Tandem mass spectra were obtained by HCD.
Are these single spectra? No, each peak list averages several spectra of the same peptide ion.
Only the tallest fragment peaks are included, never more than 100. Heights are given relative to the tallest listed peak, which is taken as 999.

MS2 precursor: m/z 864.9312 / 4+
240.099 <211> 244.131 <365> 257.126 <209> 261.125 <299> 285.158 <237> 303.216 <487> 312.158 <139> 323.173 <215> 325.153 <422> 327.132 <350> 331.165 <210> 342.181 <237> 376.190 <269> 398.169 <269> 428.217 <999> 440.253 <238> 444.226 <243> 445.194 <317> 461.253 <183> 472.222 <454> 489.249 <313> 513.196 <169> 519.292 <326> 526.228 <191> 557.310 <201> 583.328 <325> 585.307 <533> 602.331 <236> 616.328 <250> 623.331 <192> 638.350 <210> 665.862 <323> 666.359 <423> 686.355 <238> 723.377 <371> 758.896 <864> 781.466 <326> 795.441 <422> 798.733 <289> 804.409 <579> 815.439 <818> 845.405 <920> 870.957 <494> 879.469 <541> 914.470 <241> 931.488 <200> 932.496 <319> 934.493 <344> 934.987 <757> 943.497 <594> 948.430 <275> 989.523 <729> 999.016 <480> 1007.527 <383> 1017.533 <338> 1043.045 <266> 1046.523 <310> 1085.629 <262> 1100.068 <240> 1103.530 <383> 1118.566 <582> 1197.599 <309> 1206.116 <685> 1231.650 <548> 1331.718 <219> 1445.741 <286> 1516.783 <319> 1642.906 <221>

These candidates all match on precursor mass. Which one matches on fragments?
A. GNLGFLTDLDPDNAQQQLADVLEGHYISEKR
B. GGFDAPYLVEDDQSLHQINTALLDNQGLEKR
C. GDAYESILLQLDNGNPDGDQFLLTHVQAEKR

The answer is A.

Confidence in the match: secure
Peak annotations: 257.126 is internal QQ, 285.158 is b3, 303.216 is y2, 325.153 is b4-NH3, 327.132 is internal PDN, 342.181 is b4, 398.169 is internal PDNA, 428.217 is internal QLAD, 445.194 is internal TDLD, 461.253 is a5, 472.222 is b5-NH3, 489.249 is b5, 519.292 is y4, 526.228 is internal PDNAQ, 585.307 is b6-NH3, 602.331 is b6, 616.328 is y10^2+, 665.862 is y11^2+, 666.359 is y11^2+ 13C, 686.355 is b7-NH3, 723.377 is y12^2+, 758.896 is y13^2+, 795.441 is y6, 804.409 is y21^3+, 815.439 is y14^2+, 870.957 is y15-NH3^2+, 879.469 is y15^2+, 914.470 is b9-NH3, 931.488 is b9, 932.496 is y7, 934.493 is y16-H2O^2+, 934.987 is y16-NH3^2+, 943.497 is y16^2+, 989.523 is y8, 999.016 is y17-NH3^2+, 1007.527 is y17^2+, 1043.045 is y18^2+, 1046.523 is b10, 1100.068 is y19^2+, 1118.566 is y9, 1197.599 is y21-NH3^2+, 1206.116 is y21^2+, 1231.650 is y10, 1445.741 is y12, 1516.783 is y13